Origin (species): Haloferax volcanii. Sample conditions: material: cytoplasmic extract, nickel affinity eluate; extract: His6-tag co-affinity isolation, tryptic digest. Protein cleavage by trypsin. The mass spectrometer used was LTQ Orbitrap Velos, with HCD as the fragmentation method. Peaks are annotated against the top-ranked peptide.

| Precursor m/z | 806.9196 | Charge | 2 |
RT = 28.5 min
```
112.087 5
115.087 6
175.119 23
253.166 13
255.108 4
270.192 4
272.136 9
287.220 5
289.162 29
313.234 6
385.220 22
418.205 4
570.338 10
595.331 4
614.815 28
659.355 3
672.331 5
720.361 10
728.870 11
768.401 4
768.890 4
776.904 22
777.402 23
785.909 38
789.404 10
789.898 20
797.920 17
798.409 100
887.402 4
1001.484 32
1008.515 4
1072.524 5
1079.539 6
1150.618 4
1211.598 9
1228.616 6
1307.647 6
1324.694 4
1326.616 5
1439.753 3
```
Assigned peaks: y1 +R (175.119) | y2 +N (289.162) | y3 +E (418.205) | y9 (1001.484) | y11 +AR (1228.616) | y11^2 (614.815) | y12^2 +D (672.331) | b2 +LR (270.192) | b3 +D (385.220) | y2-NH3 (272.136) | y8-NH3 (887.402) | y11-NH3 (1211.598) | y12-NH3 (1326.616) | b2-NH3 (253.166) | b5-NH3 (595.331) | b10-NH3 (1079.539) | b12-NH3 (1307.647) | parent-H2O^2 (797.920) | parent-NH3^2 (798.409) | imm(R-NH3) (112.087)
Candidate peptides:
1. LRDARPNMAAVENR - 0.99
Formula: C65H113N25O21S | Mass error: -1.1 ppm | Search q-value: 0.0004 | Taxon: Haloferax volcanii | Precursor neutral mass: 1611.825 Da | Order not fixed by the main ion series: L1-R2, A4-R5, P6-V11